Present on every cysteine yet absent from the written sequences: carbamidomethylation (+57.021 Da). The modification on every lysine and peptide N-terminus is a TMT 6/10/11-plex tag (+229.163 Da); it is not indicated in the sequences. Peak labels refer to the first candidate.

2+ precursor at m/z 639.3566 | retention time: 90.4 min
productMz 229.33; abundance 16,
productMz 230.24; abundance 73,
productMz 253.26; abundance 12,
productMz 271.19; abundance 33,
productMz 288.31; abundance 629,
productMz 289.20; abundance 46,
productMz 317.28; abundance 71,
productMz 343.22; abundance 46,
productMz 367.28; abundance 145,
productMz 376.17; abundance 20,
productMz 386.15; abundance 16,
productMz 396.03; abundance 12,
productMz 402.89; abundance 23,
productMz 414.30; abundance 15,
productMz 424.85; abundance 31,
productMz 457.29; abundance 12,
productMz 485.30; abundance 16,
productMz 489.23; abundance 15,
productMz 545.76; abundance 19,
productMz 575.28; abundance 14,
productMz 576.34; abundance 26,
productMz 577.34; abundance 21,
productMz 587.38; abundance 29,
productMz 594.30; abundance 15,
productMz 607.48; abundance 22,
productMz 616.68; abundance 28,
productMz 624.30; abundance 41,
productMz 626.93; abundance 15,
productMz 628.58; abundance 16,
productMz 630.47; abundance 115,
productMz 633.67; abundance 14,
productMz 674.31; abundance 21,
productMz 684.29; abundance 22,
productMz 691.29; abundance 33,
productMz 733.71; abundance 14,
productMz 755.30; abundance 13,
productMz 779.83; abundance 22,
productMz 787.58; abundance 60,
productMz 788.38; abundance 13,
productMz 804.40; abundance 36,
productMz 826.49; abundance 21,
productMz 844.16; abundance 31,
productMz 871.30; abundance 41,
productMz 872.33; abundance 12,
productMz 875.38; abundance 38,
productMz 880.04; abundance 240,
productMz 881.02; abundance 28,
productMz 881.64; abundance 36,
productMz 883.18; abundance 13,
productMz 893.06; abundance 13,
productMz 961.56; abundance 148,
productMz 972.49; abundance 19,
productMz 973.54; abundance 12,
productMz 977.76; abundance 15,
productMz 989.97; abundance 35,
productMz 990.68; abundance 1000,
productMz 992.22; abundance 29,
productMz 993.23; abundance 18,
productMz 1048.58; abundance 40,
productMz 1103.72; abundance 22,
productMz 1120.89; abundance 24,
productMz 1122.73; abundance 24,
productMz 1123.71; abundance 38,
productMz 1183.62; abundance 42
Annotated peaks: 271.19 (y2-NH3), 288.31 (y2), 317.28 (b1), 587.38 (y5), 630.47 (p-H2O(2+)), 674.31 (b4-NH3), 691.29 (b4), 787.58 (b5-NH3), 804.40 (b5), 875.38 (b6), 961.56 (y8), 990.68 (b7), 1103.72 (b8)
Proposed peptide: SPYNLADLR
Reliability: 99%
Other possibilities: -
Modified residues: only the fixed ones | Chemical formula: C54[13C]4H93N14[15N]O17 | Intensity explained: 59% | Bond coverage: 6 of 8 | Precursor neutral mass: 1276.699 Da | Peptide ends: one end was not made by the enzyme | Order not shown by the fragments: P2-N4

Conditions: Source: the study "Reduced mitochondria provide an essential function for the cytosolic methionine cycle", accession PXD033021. This one is from Paratrimastix pyriformis. Sample details: material: cells; tmt channels: differential centrifugation subcellular fractions (LOPIT). Protease used: trypsin. Instrument = Orbitrap Fusion; fragmentation = CID. MS2 resolution: low (0.5 m/z tolerance).